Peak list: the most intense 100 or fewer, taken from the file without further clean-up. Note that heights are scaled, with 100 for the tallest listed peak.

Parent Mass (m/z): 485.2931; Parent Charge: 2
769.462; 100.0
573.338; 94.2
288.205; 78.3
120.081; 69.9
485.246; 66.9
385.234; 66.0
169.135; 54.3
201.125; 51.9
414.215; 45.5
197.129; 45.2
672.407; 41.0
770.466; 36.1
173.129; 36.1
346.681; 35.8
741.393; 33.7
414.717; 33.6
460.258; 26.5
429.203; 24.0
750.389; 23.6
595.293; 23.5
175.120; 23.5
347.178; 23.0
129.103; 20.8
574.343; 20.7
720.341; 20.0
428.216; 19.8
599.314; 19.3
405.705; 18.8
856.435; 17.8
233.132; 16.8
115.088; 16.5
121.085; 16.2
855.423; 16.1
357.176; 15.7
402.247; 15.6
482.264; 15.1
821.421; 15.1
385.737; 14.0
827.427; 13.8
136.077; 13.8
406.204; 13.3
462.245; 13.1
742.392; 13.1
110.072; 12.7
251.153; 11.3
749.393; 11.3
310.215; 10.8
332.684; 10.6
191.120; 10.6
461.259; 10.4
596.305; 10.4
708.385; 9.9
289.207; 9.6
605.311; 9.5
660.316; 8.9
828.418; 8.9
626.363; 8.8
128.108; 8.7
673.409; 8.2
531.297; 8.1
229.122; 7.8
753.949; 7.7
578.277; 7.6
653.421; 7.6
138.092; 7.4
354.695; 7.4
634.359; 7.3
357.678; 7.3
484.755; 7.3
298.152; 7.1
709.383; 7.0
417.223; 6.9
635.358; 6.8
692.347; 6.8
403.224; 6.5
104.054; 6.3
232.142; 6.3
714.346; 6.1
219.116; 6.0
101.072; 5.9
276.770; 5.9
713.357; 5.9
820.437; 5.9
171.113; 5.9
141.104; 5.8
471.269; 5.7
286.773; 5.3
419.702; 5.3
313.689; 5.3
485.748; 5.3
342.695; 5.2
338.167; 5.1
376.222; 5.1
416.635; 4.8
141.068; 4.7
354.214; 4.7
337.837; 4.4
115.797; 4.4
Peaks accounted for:
173.129 a2
175.120 y1
201.125 b2
288.205 y2
289.207 y2 M+1
310.215 int(PVL)
385.234 y7++
385.737 y7++ M+1
460.258 y4
461.259 y4 M+1
482.264 int(PVLGD)
573.338 y5
574.343 y5 M+1
672.407 y6
673.409 y6 M+1
769.462 y7
770.466 y7 M+1
Possible sequences:
* VTPVLGDIR	0.99
Formula: C43H76N12O13 | Mass error: +6.4 ppm | Share of listed intensity explained: 36% | Bond coverage: 6 of 8 | Protein match: Class I SAM-dependent methyltransferase (C3Y92_12390, A0A4P6HRP2) | Protein positions: 90-98 | Neutral mass: 968.572 Da

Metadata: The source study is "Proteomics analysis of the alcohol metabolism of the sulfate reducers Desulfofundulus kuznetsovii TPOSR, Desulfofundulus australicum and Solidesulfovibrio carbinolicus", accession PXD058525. The sample: material: cells; genotype: wild type; treatment: electron donor: ethanol; dose: 20 mM; medium: sulfate basal medium with cobalt and vitamin B12; time: mid-exponential phase. The enzyme used for digestion was trypsin. Precursors were fragmented using HCD; instrument: Orbitrap Exploris 480.